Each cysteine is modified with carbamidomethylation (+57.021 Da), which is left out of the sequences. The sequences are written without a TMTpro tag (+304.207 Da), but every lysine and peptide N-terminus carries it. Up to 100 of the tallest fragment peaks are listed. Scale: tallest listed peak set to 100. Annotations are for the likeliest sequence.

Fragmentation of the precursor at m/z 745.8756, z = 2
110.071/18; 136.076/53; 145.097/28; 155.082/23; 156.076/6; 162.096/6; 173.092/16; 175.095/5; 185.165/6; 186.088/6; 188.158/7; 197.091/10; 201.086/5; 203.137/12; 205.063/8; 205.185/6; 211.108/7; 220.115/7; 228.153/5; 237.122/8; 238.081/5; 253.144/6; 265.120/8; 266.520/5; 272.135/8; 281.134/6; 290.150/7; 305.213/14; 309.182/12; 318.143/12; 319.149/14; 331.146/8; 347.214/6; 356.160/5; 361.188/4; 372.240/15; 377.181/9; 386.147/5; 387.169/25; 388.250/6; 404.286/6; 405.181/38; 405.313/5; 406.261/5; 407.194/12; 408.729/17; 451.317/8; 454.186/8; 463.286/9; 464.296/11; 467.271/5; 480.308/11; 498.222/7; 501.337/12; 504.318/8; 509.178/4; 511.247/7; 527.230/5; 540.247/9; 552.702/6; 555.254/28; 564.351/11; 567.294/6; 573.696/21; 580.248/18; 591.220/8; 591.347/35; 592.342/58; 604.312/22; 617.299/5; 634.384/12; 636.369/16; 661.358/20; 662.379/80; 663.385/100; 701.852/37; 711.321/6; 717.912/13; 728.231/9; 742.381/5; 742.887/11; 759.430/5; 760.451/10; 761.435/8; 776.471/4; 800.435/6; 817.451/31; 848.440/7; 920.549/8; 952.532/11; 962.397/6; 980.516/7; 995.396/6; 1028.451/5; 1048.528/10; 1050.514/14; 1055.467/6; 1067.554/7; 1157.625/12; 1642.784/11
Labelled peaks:
- 1028.451: y10
- 406.261: b1 +T
- 463.286: b2 +G
- 591.347: b3 +Q
- 662.379: b4 +A
- 759.430: b5 +P
- 407.194: y4-H2O
- 1048.528: b8-H2O
- 634.384: a4
- 136.076: imm Y
- 305.213: cleaved tag
Candidates, best first:
1. TGQAPGYSYTAA (prob. 60%)

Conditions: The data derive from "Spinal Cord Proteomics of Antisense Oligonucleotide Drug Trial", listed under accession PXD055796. Source species: Homo sapiens. Sample conditions: run type: fraction series; material: spinal cord tissue; extract: high-pH reversed-phase peptide fraction; fraction: 60. Protein digestion was performed with trypsin. Fragment spectra were generated by HCD and measured on Orbitrap Astral.